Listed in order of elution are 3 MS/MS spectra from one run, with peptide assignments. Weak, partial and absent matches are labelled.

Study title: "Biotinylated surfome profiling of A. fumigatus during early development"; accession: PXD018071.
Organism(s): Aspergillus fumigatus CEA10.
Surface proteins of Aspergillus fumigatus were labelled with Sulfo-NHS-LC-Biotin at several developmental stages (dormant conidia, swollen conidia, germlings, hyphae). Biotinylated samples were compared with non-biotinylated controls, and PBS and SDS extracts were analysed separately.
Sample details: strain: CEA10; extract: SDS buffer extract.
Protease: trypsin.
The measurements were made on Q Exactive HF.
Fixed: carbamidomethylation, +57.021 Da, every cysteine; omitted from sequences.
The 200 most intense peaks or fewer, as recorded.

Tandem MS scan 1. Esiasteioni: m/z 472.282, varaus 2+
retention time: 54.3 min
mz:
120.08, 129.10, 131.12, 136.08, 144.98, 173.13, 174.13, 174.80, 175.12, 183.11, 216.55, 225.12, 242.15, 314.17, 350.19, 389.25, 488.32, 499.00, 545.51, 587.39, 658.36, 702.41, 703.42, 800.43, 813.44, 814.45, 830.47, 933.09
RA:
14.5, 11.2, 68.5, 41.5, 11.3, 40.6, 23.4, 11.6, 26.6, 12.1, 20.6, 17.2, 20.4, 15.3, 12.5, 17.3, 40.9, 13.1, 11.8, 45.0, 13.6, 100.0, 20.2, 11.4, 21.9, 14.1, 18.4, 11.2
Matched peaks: 175.12 [y1 +R], 389.25 [y3 +IT], 488.32 [y4 +V], 587.39 [y5 +V], 702.41 [y6 +D], 830.47 [y7 +Q], 242.15 [b2 +LQ], 813.44 [y7-NH3], 225.12 [b2-NH3], 314.17 [int DVV], 703.42 [y6 M+1], 814.45 [y7-NH3 M+1]
Peptide candidates:
  LQDVVITR, very strong, 99%

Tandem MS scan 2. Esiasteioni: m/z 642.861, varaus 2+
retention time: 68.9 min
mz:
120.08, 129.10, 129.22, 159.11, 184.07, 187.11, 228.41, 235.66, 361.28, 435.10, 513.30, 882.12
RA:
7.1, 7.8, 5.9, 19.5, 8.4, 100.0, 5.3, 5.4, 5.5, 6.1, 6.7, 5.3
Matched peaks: 187.11 [b2 +SV], 159.11 [a2]
Peptide candidates:
  SVATGGLINIATPA, weak, 55%

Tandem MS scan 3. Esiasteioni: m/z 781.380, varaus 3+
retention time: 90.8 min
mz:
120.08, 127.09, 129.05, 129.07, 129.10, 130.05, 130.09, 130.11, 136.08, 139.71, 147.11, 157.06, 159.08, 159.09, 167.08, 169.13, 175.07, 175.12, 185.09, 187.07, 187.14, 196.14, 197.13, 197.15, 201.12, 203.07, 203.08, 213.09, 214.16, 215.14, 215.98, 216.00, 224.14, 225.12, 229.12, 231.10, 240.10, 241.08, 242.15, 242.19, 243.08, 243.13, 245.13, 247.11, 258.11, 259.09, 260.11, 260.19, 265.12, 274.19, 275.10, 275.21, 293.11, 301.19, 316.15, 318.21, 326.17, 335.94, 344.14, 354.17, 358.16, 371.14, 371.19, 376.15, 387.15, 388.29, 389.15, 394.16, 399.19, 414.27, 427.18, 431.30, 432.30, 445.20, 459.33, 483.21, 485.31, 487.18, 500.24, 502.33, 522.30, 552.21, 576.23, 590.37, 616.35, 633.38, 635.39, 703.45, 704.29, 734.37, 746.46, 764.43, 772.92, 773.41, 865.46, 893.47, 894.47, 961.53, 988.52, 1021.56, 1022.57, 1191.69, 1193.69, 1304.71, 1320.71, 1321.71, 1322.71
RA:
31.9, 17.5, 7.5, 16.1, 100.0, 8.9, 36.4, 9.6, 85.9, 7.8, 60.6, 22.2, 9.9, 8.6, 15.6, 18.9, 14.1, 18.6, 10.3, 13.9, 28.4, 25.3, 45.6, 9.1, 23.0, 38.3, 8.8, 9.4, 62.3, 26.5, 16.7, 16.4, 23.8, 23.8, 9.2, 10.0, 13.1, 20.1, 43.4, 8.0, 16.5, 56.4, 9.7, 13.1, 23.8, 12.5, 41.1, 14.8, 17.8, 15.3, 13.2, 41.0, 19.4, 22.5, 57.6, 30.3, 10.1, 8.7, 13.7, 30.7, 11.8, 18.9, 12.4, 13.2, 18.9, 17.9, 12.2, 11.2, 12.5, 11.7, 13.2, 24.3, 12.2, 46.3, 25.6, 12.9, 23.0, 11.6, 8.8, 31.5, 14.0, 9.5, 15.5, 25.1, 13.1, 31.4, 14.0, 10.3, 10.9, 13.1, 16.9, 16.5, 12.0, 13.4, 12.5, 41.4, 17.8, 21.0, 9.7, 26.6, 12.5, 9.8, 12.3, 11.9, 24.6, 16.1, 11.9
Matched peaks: 147.11 [y1 +K], 318.21 [y2 +K(carb)], 431.30 [y3 +L], 502.33 [y4 +A], 633.38 [y5 +M], 746.46 [y6 +L], 203.07 [b2 +SD], 316.15 [b3 +L], 445.20 [b4 +E], 576.23 [b5 +M], 704.29 [b6 +Q], 129.10 [y1-H2O], 130.09 [y1-NH3], 301.19 [y2-NH3], 414.27 [y3-NH3], 485.31 [y4-NH3], 616.35 [y5-NH3], 427.18 [b4-H2O], 175.07 [a2], 371.14 [int EMQ-H2O], 371.19 [int LQE], 376.15 [int YET-H2O], 387.15 [int QEE], 389.15 [int EMQ], 394.16 [int YET], 552.21 [int EMQY], 136.08 [imm. Y], 130.11 [y1-H2O M+1], 432.30 [y3 M+1]
Peptide candidates:
  SDLEMQYETLQEELMALK(carb)K, moderate, 80%